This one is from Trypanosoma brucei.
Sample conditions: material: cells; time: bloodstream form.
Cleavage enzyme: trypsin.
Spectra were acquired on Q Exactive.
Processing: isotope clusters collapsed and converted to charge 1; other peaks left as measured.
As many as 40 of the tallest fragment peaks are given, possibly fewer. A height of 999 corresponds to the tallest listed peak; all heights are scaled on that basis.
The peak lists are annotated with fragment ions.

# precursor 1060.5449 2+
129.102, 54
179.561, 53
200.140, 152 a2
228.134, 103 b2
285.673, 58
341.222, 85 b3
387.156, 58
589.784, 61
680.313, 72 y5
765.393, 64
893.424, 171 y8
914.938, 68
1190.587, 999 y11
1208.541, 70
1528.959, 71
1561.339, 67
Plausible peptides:
#1 NILVDDFLPTVGGVPC[+57.0215]YAR[+14.0157]	very weak, 35%
#2 none of these	moderate, 65%